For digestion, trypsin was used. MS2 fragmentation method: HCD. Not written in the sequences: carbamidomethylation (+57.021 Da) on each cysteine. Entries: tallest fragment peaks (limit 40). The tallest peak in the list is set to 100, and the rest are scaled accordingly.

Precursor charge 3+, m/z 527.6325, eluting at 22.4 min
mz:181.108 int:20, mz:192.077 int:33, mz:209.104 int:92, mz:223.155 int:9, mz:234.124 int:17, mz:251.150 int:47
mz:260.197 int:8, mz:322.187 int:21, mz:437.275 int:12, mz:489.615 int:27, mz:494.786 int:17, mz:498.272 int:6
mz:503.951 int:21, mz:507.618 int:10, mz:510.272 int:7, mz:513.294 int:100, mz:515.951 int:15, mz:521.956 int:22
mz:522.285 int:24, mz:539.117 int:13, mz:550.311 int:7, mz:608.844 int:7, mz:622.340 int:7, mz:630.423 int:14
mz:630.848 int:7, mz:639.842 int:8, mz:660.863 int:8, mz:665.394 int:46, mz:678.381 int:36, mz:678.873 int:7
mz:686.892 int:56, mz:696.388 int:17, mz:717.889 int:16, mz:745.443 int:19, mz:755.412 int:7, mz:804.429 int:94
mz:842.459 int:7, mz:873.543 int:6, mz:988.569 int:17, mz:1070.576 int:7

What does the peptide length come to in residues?
The peptide has 13 residues.

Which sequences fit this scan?
AHLN(deam)RDKDKELLK 0.98

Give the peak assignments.
m/z 209.10: b2+
m/z 686.89: y11++
m/z 678.38: y11-NH3++
m/z 522.29: precursor-NH3+++ iso1
m/z 521.96: precursor-NH3+++
m/z 322.19: b3+
m/z 503.95: y12+++
m/z 181.11: a2+
m/z 745.44: y6+
m/z 494.79: y8++
m/z 988.57: y8+
m/z 717.89: b12++
m/z 630.42: y5+
m/z 437.28: y7++
m/z 260.20: y2+
m/z 755.41: y12++
m/z 873.54: y7+